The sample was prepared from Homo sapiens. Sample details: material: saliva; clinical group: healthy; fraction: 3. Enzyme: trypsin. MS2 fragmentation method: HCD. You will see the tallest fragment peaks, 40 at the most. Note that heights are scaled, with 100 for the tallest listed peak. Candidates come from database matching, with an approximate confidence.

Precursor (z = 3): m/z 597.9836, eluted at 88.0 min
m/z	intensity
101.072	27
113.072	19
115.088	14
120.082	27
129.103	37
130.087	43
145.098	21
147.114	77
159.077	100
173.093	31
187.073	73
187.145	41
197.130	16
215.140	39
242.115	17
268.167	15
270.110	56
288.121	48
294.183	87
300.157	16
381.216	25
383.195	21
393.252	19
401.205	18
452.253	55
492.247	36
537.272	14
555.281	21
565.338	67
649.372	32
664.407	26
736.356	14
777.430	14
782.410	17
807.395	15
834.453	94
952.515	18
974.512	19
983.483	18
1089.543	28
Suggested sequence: DATLTALDR(cit)GQQQVFK
ID confidence: 90%
Alternatives: DATLTALDRGQ(deam)QQVFK [5%]
Mass error: +7.1 ppm | Matched intensity: 73% | Backbone bonds with an ion: 9 of 15 | Source protein: Trifunctional enzyme subunit alpha, mitochondrial (HADHA, P40939) | Residues: 391-406 | Measured neutral mass: 1790.929 Da | Order not fixed by the main ion series: D1-A2, T5-R9
Ion assignments for the leading candidate: Imm-Q = 101.072; Imm-F = 120.082; y1-H2O = 129.103; y1-NH3 = 130.087; AT-CO internal = 145.098; y1 = 147.114; a2 = 159.077; AT internal = 173.093; b2 = 187.073; TL-CO internal = 187.145; y3++ = 197.130; TL internal = 215.140; b3-H2O = 270.110; b3 = 288.121; y2 = 294.183; ALD internal = 300.157; b4-H2O = 383.195; y3 = 393.252; b4 = 401.205; b6-H2O = 555.281; y5 = 649.372; y6 = 777.430; y7 = 834.453; y8-NH3 = 974.512; y9-NH3 = 1089.543